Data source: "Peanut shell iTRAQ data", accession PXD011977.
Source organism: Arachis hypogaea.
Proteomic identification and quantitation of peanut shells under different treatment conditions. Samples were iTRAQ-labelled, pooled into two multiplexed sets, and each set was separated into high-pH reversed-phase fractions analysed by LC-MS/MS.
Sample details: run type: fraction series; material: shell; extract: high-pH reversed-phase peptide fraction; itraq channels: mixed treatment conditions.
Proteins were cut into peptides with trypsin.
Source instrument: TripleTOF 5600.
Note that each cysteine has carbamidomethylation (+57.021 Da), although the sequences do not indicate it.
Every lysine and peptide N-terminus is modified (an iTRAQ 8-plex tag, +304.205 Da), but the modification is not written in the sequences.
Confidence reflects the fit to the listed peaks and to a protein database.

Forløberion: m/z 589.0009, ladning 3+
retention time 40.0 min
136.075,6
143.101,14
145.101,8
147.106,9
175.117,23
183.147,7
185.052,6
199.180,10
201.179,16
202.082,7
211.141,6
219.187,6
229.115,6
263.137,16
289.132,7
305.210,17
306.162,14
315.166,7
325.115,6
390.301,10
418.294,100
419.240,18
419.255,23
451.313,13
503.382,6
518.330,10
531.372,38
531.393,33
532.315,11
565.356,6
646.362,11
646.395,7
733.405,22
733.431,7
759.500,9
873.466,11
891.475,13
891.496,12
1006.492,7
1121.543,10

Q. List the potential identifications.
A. ILLDDGTSNILMR
Confidence: confident

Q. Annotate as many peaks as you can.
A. b1 = 418.294; b2 = 531.372; y1 = 175.117; y6 = 733.405; y3 = 419.240; whole tag = 305.210; y2 = 306.162; y8 = 891.475; y5 = 646.362; y8-18 = 873.466; y4 = 532.315; a1 = 390.301; y10 = 1121.543; b4 = 759.500; y2-17 = 289.132; internal SNI = 315.166; internal SN = 202.082; y9 = 1006.492; internal LD = 229.115; a2 = 503.382

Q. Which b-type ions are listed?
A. b1, b2 and b4.

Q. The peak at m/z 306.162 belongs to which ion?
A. m/z 306.162 corresponds to y2, i.e. the last 2 residues (MR), charge 1+.